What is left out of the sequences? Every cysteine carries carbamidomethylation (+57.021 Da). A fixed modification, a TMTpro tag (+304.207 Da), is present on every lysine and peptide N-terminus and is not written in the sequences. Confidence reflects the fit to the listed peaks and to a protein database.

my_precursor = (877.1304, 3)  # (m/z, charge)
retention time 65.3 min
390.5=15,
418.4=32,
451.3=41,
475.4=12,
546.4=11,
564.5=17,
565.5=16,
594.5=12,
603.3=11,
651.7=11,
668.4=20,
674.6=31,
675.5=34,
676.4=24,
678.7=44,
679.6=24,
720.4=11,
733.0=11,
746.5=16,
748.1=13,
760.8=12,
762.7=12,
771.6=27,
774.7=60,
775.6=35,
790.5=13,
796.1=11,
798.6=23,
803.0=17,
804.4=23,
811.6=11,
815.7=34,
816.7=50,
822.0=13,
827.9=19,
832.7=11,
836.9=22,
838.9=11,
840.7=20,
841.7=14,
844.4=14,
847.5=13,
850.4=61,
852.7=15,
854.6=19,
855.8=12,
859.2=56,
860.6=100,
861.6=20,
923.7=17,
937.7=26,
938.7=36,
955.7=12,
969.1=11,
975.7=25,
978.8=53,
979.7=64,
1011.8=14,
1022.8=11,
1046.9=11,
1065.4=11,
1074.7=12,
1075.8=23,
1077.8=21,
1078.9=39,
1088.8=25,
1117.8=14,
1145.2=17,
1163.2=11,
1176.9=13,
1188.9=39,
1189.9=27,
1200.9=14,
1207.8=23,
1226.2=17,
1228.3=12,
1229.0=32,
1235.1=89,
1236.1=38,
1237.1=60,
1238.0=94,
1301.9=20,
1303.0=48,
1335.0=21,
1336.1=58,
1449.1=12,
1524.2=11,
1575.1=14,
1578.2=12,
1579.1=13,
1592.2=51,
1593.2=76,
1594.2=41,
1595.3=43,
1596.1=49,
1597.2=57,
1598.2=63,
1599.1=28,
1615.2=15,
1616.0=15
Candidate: CEVTEVSKLDGEASINNR
Match probability: 90%
Elemental formula: C97[13C]14H187N27[15N]4O39S
Precursor mass error: +0.7 ppm
Explained intensity: 12%
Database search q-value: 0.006
Taxon: Homo sapiens
Stretches of unproven order: C1-E2, T4-V6, G11-E12, S14-N17
What each peak is: 603.3 = y5; 674.6 = y6; 860.6 = y8; 760.8 = y11^2; 804.4 = y12^2; 969.1 = y15^2; 594.5 = b2; 771.6 = b8^2; 827.9 = b9^2; 978.8 = b12^2; 1228.3 = b17^2; 861.6 = y8 iso1

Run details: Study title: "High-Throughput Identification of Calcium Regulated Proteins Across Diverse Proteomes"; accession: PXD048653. Sampled organism(s): Homo sapiens. The sample: strain: HEK293T; material: cell lysate, soluble fraction after heating; treatment: thermal gradient 42-62 °C (PISA). Enzymatic digestion was performed using trypsin. Acquisition: CID on Orbitrap Eclipse. Fragment masses are of low resolution, good to about 0.5 m/z.